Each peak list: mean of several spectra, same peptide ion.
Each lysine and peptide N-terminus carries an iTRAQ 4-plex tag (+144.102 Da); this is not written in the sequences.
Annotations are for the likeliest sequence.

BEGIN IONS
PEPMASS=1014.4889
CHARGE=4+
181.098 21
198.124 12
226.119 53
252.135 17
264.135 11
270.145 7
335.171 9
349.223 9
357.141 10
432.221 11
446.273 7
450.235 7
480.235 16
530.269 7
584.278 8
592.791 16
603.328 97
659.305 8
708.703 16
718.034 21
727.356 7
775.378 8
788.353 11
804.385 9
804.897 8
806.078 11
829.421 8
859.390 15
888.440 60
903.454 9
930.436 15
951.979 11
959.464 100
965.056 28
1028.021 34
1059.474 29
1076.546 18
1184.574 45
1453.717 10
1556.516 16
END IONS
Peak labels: internal PQ-CO (198.124), internal PQ (226.119), internal TPA-H2O (252.135), internal TPA (270.145), internal PSGD (357.141), internal PPPSA (450.235), y9++ (480.235), b3 (530.269), y11-NH3++ (584.278), y11++ (592.791), y5 (603.328), b4 (659.305), y14++ (727.356), y7 (775.378), b5 (788.353), b13++ (804.385), b13++ isotope (804.897), b6 (859.390), b15++ (888.440), y18++ (903.454), b7 (930.436), y19++ (951.979), y9 (959.464), b18-H3PO4++ (1028.021), b8 (1059.474), b19-H3PO4++ (1076.546), y11 (1184.574), y14 (1453.717)
Proposed sequence: QQEEEAAEPRPPTPAPLS(+79.97)PPPSAPTAPQPSGDPLMSR (confidence 85%); something else (confidence 15%)
Theoretical neutral mass: 4053.9265 Da | Share of listed intensity explained: 79% | Bonds covered: 15 of 36 | Protein match: Phostensin (Ppp1r18, Q8BQ30) | Residues whose order the peaks leave open: Q1-E3, P9-T13, P14-A15, P16-S18, P20-A23, P24-A26, P27-Q28, P29-S30, G31-D32, P33-R37

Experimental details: Sample from Mus musculus. Fragmentation type: HCD.